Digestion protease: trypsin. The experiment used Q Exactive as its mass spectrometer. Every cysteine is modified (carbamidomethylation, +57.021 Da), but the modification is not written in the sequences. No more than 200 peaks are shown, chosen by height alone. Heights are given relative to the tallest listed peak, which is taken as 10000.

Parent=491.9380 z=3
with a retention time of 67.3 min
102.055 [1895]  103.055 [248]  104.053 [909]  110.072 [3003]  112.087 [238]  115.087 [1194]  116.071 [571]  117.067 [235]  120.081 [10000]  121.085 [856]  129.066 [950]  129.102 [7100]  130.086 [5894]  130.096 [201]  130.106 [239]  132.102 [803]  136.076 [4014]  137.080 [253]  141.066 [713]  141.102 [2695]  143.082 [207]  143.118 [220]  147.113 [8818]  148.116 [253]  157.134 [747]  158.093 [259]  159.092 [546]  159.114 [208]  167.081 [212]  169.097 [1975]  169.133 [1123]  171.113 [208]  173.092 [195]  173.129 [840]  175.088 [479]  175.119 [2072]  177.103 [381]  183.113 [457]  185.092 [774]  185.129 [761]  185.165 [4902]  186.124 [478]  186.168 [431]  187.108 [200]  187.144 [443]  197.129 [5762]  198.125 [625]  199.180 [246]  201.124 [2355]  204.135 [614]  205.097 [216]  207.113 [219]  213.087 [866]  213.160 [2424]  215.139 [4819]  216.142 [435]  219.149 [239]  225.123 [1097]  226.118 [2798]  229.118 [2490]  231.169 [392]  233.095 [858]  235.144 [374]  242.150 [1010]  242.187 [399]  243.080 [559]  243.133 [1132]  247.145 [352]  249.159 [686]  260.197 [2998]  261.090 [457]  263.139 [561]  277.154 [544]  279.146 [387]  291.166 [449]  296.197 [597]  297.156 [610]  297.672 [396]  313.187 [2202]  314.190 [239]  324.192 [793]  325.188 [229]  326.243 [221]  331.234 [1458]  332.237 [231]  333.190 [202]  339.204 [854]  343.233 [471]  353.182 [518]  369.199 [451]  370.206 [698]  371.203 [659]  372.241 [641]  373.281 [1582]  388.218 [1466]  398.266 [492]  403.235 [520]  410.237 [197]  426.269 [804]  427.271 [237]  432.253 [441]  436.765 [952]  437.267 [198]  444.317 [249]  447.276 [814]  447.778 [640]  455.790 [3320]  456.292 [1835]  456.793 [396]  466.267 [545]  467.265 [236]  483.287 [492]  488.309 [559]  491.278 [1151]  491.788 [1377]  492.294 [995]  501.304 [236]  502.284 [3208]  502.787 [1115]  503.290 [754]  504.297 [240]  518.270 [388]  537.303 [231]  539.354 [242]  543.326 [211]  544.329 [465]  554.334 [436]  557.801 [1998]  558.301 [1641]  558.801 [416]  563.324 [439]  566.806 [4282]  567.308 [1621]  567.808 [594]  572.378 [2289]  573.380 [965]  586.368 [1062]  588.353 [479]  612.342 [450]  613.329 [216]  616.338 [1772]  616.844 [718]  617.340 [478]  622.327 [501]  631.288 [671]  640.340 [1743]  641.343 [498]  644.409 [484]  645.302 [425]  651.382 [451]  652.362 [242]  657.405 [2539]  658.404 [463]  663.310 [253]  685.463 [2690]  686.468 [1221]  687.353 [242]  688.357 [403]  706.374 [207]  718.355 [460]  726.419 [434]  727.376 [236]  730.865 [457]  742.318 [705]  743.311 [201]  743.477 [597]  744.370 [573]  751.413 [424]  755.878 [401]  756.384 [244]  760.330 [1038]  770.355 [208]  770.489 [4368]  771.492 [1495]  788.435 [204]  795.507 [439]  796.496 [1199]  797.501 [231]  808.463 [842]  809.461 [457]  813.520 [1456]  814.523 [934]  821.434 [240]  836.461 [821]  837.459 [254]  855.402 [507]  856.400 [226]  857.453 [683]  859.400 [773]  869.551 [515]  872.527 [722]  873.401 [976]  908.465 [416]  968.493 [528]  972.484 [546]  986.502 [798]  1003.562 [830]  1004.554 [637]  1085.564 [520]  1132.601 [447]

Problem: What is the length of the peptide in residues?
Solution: 12 residues long.

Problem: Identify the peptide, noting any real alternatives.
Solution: ELVEMEVRDLLK
Conf.: 0.99

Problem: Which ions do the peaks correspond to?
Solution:
a1 102.055
imm. M 104.053
imm. R-NH3 112.087
y1-H2O 129.102
y1-NH3 130.086
y1-H2O isotope 130.106
y1 147.113
y1 isotope 148.116
y3++ 187.144
a2 215.139
a2 isotope 216.142
b2-H2O 225.123
y2-H2O 242.187
b2 243.133
y2 260.197
b3-H2O 324.192
int. VRD 371.203
y6++ 372.241
y3 373.281
y7++ 436.765
y7++ isotope 437.267
y4 488.309
y8++ 502.284
y8++ isotope 502.787
y8++ 2nd isotope 503.290
y9-H2O++ 557.801
y9-H2O++ isotope 558.301
y9-H2O++ 2nd isotope 558.801
y9++ 566.806
y9++ isotope 567.308
y9++ 2nd isotope 567.808
y10++ 616.338
y10++ isotope 616.844
y10++ 2nd isotope 617.340
y5 644.409
y6 743.477
y7 872.527
b8-H2O 968.493
b8 986.502
y8 1003.562
y9 1132.601